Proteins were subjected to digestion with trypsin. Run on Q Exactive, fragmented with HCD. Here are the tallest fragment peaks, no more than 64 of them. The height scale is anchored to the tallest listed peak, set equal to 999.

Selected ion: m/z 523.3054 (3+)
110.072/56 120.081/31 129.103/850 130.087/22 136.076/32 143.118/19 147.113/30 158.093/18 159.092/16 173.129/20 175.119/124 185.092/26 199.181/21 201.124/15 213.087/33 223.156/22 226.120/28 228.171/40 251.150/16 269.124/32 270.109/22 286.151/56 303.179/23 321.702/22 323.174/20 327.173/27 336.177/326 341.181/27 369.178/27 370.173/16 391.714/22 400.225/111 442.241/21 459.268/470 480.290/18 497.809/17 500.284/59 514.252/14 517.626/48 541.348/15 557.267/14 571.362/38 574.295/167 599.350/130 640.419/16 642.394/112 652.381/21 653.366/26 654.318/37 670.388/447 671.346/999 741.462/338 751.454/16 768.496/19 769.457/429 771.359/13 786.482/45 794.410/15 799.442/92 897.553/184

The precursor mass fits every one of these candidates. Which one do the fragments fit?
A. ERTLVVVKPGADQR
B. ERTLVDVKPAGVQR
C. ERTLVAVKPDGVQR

Choice C (ERTLVAVKPDGVQR).

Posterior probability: 0.99
Peak assignments:
m/z 158.093: y1-NH3
m/z 175.119: y1
m/z 185.092: PD-CO internal
m/z 213.087: PD internal
m/z 228.171: VK internal
m/z 269.124: b2-NH3
m/z 270.109: PDG internal
m/z 286.151: b2
m/z 303.179: y2
m/z 327.173: y6-H2O++
m/z 336.177: y6++
m/z 341.181: KPD internal
m/z 369.178: PDGV internal
m/z 370.173: b3-NH3
m/z 391.714: y7-NH3++
m/z 400.225: y7++
m/z 442.241: y4-NH3
m/z 459.268: y4
m/z 480.290: y13+++
m/z 497.809: b9++
m/z 500.284: b4
m/z 517.626: prec-NH3+++
m/z 557.267: y5-NH3
m/z 574.295: y5
m/z 599.350: b5
m/z 642.394: a6
m/z 652.381: b6-H2O
m/z 653.366: b6-NH3
m/z 654.318: y6-NH3
m/z 670.388: b6
m/z 671.346: y6
m/z 741.462: a7
m/z 751.454: b7-H2O
m/z 769.457: b7
m/z 799.442: y7
m/z 897.553: b8